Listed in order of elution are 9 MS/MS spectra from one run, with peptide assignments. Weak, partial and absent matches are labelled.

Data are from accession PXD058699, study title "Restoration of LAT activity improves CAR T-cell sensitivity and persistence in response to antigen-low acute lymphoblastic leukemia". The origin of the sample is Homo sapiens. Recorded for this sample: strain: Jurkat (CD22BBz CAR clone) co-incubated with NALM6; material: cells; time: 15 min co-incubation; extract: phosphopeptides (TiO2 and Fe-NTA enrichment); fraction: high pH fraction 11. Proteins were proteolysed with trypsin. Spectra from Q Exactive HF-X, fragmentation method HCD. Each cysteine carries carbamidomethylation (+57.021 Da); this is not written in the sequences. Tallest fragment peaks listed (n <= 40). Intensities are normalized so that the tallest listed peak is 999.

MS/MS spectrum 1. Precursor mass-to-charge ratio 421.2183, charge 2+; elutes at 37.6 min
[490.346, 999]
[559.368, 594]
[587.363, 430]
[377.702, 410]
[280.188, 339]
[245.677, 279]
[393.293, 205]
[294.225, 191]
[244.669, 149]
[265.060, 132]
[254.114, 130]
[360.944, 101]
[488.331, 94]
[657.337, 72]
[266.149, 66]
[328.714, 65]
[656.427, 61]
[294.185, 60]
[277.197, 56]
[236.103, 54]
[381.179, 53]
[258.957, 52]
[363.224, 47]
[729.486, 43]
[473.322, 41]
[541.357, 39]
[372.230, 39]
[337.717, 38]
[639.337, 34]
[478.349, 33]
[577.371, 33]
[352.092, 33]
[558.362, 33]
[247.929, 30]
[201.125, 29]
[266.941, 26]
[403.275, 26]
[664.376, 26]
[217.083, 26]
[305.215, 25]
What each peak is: y2 +LR(+6) = 294.225, y3 +V = 393.293, y4 +P = 490.346, y4++ = 245.677, y6++ +PS(ph) = 377.702, b3 +SPS(ph) = 352.092, y2-NH3 = 277.197, y4-NH3 = 473.322, y5-H3PO4 = 559.368, y5-H2O = 639.337, y5-H3PO4++ = 280.188, y6-H3PO4 = 656.427, y6-H3PO4++ = 328.714, b3-H3PO4 = 254.114, p-H3PO4++ = 372.230, int PS(ph) = 265.060
Peptide candidates:
1. SPS(ph)PVLR(+6) (confidence 0.99)

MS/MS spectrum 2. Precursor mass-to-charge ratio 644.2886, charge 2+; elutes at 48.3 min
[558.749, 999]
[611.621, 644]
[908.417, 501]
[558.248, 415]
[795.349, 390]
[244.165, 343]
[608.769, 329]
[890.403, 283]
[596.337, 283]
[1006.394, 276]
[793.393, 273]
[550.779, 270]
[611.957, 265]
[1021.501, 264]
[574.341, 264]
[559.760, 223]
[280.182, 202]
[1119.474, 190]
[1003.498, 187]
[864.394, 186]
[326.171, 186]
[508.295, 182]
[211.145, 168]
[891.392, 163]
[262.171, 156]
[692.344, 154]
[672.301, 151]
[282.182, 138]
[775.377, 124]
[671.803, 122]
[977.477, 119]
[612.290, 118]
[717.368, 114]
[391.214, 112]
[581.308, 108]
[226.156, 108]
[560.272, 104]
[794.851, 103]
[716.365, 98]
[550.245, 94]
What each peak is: y2 +EK(+4) = 280.182, y4 +VE = 508.295, y8 = 1006.394, y9 +I = 1119.474, y10++ +P = 608.769, b3 +API = 282.182, y2-H2O = 262.171, y3-H2O = 391.214, y6-H3PO4 = 692.344, y7-H3PO4 = 793.393, y8-H3PO4 = 908.417, y9-H3PO4 = 1021.501, int PID = 326.171
Peptide candidates:
1. APIDTS(ph)DVEEK(+4) (confidence 0.95)

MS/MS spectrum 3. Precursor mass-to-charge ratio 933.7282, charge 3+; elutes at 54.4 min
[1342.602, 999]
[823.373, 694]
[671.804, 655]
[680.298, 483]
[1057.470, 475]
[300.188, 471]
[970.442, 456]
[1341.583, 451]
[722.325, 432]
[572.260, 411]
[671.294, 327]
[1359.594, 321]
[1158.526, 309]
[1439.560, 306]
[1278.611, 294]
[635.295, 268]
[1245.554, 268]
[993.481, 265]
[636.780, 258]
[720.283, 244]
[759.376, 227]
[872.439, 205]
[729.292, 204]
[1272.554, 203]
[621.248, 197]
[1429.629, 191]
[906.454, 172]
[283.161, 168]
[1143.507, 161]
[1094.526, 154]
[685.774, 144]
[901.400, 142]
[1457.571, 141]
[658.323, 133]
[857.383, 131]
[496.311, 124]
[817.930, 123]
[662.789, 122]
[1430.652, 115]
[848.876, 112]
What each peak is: y5 = 635.295, y6 +S = 722.325, y7 +T = 823.373, y8 +F = 970.442, y9 +S = 1057.470, y10 +T = 1158.526, y11 +S = 1245.554, y12 +P = 1342.602, y12++ = 671.804, y13 +S = 1429.629, b2 +HR(+6) = 300.188, b4 +PV = 496.311, b8 = 872.439, b11++ +S(ph)SD = 621.248, b12++ +E = 685.774, b13 +S = 1457.571, b13++ = 729.292, y6-CH4SO = 658.323, y7-CH4SO = 759.376, y9-CH4SO = 993.481, y10-CH4SO = 1094.526, y12-CH4SO = 1278.611, y12-H2O++ = 662.789, b2-NH3 = 283.161, b11-H3PO4 = 1143.507, b11-H3PO4++ = 572.260, b12-H3PO4 = 1272.554, b12-H3PO4++ = 636.780, b13-H3PO4 = 1359.594, b13-H2O = 1439.560, b13-H3PO4++ = 680.298, b13-H2O++ = 720.283
Peptide candidates:
1. HR(+6)PVSSSDS(ph)SDESPSTSFTSGSM(ox)YR(+6) (confidence 0.45)
2. HR(+6)PVSSSDSS(ph)DESPSTSFTSGSM(ox)YR(+6) (confidence 0.35)
3. HR(+6)PVS(ph)SSDSSDESPSTSFTSGSM(ox)YR(+6) (confidence 0.05)
4. HR(+6)PVSSS(ph)DSSDESPSTSFTSGSM(ox)YR(+6) (confidence 0.05)

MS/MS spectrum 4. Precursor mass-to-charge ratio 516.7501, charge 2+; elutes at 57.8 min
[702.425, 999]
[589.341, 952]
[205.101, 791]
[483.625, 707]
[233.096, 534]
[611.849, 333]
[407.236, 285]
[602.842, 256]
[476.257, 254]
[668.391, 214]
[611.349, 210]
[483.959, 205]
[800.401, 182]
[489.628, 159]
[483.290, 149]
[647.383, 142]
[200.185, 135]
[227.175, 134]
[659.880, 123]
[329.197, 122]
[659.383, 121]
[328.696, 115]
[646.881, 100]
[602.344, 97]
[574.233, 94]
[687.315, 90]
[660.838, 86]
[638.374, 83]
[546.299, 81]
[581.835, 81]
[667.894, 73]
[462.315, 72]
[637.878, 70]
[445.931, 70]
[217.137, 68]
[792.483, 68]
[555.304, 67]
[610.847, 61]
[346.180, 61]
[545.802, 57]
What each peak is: y3 +PER(+6) = 407.236, y4 +S(ph) = 574.233, y5 +I = 687.315, y6 +I = 800.401, b2 +TM = 233.096, b3 +I = 346.180, y4-H3PO4 = 476.257, y5-H3PO4 = 589.341, y6-H3PO4 = 702.425, a2 = 205.101, int II = 227.175
Peptide candidates:
1. TMIIS(ph)PER(+6) (confidence 0.99)

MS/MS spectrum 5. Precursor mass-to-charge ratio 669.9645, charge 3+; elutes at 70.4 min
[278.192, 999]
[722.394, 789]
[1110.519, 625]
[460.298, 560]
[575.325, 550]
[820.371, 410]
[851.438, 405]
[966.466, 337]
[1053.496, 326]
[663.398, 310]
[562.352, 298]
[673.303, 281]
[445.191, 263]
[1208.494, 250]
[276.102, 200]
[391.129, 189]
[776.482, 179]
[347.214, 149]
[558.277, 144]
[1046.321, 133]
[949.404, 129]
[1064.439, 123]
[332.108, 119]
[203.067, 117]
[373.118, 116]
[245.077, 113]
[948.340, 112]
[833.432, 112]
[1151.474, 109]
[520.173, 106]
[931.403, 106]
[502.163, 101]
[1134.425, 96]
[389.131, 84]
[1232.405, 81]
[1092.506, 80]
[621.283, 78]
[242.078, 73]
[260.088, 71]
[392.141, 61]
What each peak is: y5 = 562.352, y6 +T = 663.398, y7 +I = 776.482, b10 = 1046.321, b11 +W = 1232.405, b10-H3PO4 = 948.340, b11-H3PO4 = 1134.425
Peptide candidates:
1. K(+4)DDS(ph)DDDGGGWITPSNIK(+4) (confidence 0.60)

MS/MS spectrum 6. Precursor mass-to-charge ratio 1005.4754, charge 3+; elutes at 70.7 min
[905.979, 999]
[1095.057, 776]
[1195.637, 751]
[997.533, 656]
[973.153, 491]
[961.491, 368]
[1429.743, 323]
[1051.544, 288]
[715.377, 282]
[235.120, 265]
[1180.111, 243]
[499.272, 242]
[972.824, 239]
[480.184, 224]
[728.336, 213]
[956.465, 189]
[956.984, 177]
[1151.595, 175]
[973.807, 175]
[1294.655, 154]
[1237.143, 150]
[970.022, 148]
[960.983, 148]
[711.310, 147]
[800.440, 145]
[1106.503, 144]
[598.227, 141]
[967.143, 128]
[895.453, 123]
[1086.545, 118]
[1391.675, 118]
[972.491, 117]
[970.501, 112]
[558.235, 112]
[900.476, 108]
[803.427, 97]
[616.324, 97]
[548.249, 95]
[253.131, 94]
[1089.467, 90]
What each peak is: y6 = 803.427, y7 +P = 900.476, y8 +P = 997.533, y8++ = 499.272, y10 +PT = 1195.637, y12 +PH = 1429.743, y12++ = 715.377, y14++ +GL = 800.440, y16++ +PN = 905.979, y17++ +Q = 970.022, y18++ +Y = 1051.544, y19++ +S = 1095.057, y20++ +L = 1151.595, y21++ +G = 1180.111, y22++ +N = 1237.143, y24+++ +PN = 895.453, b20++ = 1106.503, y17-NH3++ = 961.491, y19-NH3++ = 1086.545, b5-H3PO4 = 558.235, b7-H3PO4 = 728.336, p-H3PO4+++ = 972.824, int PH = 235.120, int PNGLPH = 616.324, p-H3PO4+++ isotope = 973.153
Peptide candidates:
1. YS(ph)PNNGLSYQPNGLPHPTPPPPQHYR(+6) (confidence 0.98)

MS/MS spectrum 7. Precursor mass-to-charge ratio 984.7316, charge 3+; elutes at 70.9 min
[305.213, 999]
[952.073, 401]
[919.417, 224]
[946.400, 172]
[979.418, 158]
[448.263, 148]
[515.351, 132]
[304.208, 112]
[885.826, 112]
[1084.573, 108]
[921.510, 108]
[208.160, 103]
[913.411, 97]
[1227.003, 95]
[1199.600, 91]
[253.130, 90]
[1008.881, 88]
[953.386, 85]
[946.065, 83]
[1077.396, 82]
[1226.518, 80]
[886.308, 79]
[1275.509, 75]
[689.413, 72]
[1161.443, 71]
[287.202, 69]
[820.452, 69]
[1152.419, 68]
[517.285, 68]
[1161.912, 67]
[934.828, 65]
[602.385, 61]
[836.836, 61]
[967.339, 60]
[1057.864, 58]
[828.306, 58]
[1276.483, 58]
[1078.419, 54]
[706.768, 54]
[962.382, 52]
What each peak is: y2 +GK(+4) = 208.160, y3 +P = 305.213, y5 +PL = 515.351, y6 +S = 602.385, y7 +S = 689.413, y8 +M = 820.452, y9 +T = 921.510, y10 +Y = 1084.573, y11 +D = 1199.600, b4 = 448.263, b8 = 962.382, b9 +D = 1077.396, b15++ = 934.828, y3-H2O = 287.202, b5-H3PO4 = 517.285, b9-H3PO4 = 979.418, b12-H3PO4++ = 706.768, b14-H3PO4++ = 828.306, b15-H3PO4++ = 885.826, b16-H3PO4++ = 967.339, b17-H2O++ = 1057.864, b22-H3PO4++ = 1275.509, p-H3PO4+++ = 952.073
Peptide candidates:
1. GR(+6)LDS(ph)SEMDHS(ph)ENEDYTMSSPLPGK(+4) (confidence 0.60)
2. GR(+6)LDSS(ph)EMDHS(ph)ENEDYTMSSPLPGK(+4) (confidence 0.35)

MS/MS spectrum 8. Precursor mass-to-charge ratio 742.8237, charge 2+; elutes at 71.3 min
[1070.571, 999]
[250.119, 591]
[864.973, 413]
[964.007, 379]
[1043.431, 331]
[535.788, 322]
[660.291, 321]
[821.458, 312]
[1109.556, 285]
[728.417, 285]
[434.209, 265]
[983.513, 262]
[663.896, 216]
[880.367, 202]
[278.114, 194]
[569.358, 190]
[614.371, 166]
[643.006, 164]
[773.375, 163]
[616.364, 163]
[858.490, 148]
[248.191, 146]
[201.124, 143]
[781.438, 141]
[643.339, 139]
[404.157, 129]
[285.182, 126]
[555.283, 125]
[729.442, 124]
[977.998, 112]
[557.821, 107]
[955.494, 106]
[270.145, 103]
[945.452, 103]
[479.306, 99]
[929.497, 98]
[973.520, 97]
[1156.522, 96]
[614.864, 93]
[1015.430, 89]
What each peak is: y2 +PK(+4) = 248.191, y6 = 660.291, y7 +I = 773.375, y9 +PL = 983.513, b2 +NY = 278.114, y11-H3PO4 = 1109.556, y11-H3PO4++ = 555.283, b4-H3PO4 = 404.157, a2 = 250.119
Peptide candidates:
1. NYGS(ph)PLISGST(ph)PK(+4) (confidence 0.50)
2. NYGS(ph)PLISGS(ph)TPK(+4) (confidence 0.25)
3. NYGS(ph)PLIS(ph)GSTPK(+4) (confidence 0.15)

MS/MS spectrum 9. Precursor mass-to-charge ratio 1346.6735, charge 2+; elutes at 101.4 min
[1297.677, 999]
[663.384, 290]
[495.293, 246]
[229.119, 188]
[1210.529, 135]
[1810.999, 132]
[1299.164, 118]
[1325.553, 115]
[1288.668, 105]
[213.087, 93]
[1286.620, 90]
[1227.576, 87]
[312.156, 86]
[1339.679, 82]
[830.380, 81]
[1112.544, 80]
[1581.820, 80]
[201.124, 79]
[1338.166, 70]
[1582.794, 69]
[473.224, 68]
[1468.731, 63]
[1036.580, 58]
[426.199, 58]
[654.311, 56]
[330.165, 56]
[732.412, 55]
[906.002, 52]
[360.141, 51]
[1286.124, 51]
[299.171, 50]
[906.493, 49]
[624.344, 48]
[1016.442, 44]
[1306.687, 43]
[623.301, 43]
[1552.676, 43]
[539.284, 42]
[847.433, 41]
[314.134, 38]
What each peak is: y5 = 624.344, y9 = 1036.580, y12 +SSE = 1339.679, y13 +E = 1468.731, y14 +L = 1581.820, y16 +PK(+4) = 1810.999, y16++ = 906.002, b3 +TEE = 360.141, b4 +L = 473.224, b2-H2O = 213.087, p-H3PO4++ = 1297.677, p-NH3++ = 1338.166, int TV = 201.124, int LES-H2O = 312.156, int LES = 330.165
Peptide candidates:
1. TEELIES(ph)PK(+4)LESSEGEIIQTVDR(+6) (confidence 0.90)